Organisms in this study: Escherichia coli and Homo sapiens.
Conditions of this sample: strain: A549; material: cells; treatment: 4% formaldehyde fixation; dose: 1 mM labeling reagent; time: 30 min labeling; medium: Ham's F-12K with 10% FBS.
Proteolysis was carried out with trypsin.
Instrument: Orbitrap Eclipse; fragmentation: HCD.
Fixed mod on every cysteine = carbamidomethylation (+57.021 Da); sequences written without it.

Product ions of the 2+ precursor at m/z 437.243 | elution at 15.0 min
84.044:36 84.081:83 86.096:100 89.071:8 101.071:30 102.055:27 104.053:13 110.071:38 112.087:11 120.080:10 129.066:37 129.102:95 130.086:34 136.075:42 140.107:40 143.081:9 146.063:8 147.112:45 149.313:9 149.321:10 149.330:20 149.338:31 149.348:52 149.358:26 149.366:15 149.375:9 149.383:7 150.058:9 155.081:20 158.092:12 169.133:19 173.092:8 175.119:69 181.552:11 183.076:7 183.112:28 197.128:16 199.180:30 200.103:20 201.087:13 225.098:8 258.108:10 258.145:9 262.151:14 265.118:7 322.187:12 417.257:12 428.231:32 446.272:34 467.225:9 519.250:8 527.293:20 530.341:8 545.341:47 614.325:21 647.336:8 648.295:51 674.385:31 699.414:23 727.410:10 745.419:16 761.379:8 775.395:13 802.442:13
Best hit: QAERLEK
ID confidence: probable
Matched intensity: 39%
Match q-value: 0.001
Protein: Serologically defined colon cancer antigen 8 (SDCCAG8, Q86SQ7)
Residues: 371-377
Protein's organism: Homo sapiens
Observed mass: 872.471 Da
Order taken from the database: R4-E6
Annotated peaks:
  84.044 imm. E-H2O
  84.081 imm. K-NH3
  86.096 imm. L/I
  101.071 a1
  102.055 imm. E
  112.087 imm. R-NH3
  129.102 y1-H2O
  130.086 y1-NH3
  147.112 y1
  183.076 b2-NH3
  200.103 b2
  258.145 y2-H2O
  545.341 y4
  674.385 y5
  727.410 y6-H2O
  745.419 y6